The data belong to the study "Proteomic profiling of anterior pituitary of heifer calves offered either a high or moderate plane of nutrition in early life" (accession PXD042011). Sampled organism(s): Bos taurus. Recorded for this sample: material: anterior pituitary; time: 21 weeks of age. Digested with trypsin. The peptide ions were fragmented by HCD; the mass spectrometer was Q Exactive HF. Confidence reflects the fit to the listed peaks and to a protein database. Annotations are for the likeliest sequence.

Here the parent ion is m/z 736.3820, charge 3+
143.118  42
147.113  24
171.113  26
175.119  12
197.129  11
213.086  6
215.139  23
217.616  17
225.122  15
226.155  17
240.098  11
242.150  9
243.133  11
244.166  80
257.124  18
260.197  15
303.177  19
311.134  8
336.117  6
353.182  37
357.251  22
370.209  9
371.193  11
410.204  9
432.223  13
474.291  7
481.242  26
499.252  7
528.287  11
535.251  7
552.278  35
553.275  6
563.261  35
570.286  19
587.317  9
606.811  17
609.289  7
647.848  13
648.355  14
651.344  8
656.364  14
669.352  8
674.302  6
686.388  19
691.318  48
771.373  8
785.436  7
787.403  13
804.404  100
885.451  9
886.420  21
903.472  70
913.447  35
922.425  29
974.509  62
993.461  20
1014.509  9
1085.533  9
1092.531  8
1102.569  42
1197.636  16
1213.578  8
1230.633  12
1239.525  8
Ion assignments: {"y(1)": 147.11, "y(2)": 260.20, "b(5)": 528.29, "y(12)++": 647.85, "y(12)++ isotope": 648.36, "a(9)": 885.45, "b(9)": 913.45, "y(11)": 1197.64}
Proposed peptide: RVNSAPSSNPPAEVDPDTILK
Certainty: fairly confident, 90%
Calculated monoisotopic mass: 2206.1230 Da
Error: +0.5 ppm
Explained intensity: 11%
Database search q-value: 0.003
Likely interfering peptide: ELQQAVLQMEQR, 2+, precursor 736.88. Ions: y(1) 175.12, b(2) 243.13, y(2) 303.18, b(3) 371.19, y(3) 432.22, b(4) 499.25, y(4) 563.26, b(5) 570.29, b(6) 669.35, y(5) 691.32, y(6) 804.40, y(7) 903.47, y(8) 974.51, y(9) 1102.57, y(10) 1230.63